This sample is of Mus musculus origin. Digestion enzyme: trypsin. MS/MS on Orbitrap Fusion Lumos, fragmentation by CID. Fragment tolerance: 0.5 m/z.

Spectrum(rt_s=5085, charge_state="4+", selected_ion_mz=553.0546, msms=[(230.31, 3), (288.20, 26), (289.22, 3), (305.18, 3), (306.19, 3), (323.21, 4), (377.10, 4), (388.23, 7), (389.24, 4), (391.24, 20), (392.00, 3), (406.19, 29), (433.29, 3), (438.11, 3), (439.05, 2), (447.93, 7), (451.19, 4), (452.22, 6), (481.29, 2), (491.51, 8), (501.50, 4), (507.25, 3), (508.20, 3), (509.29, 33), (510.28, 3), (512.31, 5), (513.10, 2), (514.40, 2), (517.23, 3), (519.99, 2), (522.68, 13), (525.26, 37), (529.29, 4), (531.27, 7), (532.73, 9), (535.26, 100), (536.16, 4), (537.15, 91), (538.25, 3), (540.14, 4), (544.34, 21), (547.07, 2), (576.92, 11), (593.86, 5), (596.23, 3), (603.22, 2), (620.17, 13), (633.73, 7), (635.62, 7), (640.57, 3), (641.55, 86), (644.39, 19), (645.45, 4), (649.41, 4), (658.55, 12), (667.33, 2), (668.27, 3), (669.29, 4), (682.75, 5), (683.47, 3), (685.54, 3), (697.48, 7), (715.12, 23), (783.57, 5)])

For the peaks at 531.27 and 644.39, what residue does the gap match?
The separation is 113.12, consistent with leucine or isoleucine (L/I) at residue mass 113.08.

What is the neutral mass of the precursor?
Evaluating 4 × (m/z − 1.00728) gives 2208.189 Da.

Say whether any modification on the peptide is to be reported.
Yes, report a TMTpro tag on the N-terminus and oxidation on M10.

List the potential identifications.
(tmtpro)-LLLHLEELQM(ox)EHDIR
Posterior probability: 99%
Other candidates: n/a

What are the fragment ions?
b13+++ = 641.55; y2 = 288.20; y11++ = 715.12; b4++ = 391.24; b3 = 644.39; y12+++ = 522.68; y10++ = 658.55; b7++ = 576.92; b2 = 531.27; y4 = 540.14; y5 = 669.29; b3 iso1 = 645.45

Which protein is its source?
Putative helicase MOV-10 (Mov10, P23249), residues 343 to 357.